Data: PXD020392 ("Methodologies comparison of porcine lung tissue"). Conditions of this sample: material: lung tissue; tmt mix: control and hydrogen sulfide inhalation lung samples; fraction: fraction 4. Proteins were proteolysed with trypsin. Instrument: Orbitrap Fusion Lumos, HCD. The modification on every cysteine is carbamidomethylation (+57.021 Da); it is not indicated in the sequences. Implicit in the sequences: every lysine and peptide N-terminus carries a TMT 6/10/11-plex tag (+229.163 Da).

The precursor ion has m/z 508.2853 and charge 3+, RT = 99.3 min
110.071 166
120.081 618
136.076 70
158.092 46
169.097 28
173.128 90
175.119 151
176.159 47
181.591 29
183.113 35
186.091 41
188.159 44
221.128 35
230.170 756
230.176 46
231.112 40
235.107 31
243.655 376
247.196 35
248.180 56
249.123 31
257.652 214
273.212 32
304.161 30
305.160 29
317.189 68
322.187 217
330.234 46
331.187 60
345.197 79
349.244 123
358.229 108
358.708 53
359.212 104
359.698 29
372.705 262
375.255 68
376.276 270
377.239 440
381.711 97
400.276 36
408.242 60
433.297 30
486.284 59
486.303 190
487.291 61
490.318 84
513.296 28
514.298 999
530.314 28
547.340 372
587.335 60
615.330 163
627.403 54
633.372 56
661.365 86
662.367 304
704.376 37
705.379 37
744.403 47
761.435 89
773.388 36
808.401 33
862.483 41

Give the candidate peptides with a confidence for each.
FHFTVDGNK (prob. 0.99)

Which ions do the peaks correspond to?
110.071 [imm H] | 120.081 [imm F] | 221.128 [int FT-28] | 230.170 [intact tag] | 231.112 [int FT-18] | 249.123 [int FT] | 257.652 [b2(2+)] | 331.187 [b3(2+)] | 349.244 [a1] | 372.705 [b4-18(2+)] | 376.276 [y1] | 377.239 [b1] | 381.711 [b4(2+)] | 486.303 [a2] | 490.318 [y2] | 514.298 [b2] | 530.314 [y3-17] | 547.340 [y3] | 633.372 [a3] | 661.365 [b3] | 662.367 [y4] | 744.403 [b4-18] | 761.435 [y5] | 862.483 [y6]

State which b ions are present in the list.
b1, b2, b3 and b4.

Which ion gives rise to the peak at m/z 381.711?
The ion b4(2+) accounts for m/z 381.711: the first 4 residues (FHFT), charge 2+.

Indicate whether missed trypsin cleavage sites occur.
None were missed.